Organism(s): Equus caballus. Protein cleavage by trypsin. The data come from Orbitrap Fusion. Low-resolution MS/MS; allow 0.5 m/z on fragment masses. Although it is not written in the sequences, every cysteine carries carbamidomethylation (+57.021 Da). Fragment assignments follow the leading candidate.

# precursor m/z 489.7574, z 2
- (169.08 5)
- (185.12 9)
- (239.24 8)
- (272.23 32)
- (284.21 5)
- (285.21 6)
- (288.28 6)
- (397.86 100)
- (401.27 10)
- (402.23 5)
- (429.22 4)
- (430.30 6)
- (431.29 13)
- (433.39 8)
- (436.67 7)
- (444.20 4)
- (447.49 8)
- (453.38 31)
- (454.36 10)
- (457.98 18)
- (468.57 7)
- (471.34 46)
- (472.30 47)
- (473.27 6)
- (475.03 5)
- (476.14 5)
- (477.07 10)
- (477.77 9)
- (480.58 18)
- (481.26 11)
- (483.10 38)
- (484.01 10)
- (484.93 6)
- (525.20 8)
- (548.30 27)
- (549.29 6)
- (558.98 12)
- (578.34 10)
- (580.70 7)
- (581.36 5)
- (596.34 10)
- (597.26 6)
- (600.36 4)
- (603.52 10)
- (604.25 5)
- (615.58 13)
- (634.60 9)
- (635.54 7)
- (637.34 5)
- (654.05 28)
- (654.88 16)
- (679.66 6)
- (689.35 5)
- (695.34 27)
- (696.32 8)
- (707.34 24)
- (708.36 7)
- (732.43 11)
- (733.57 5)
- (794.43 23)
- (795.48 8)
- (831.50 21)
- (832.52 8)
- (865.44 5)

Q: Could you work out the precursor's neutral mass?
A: In daltons, 977.500, from (m/z − 1.00728) × 2.

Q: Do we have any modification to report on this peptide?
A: Yes. To be listed: oxidation on M4.

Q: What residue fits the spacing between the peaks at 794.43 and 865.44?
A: Delta = 71.01; match: alanine (A) (residue mass 71.04).

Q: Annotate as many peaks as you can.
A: y2 (272.23) | y3 (401.27) | y4 (548.30) | y5 (695.34) | y6 (794.43) | y6 2+ (397.86) | y7 (865.44) | y7 2+ (433.39) | b2 (185.12) | b3 (284.21) | b4 (431.29) | b5 (578.34) | b6 (707.34) | b6-H2O (689.35) | y4 isotope (549.29) | y5 isotope (696.32) | b6 isotope (708.36) | y6 isotope (795.48)

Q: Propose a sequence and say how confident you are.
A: LAVM(+15.99)FEPR 99%

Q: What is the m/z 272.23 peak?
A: The m/z 272.23 peak is y2, meaning the last 2 residues (PR), charge 1+.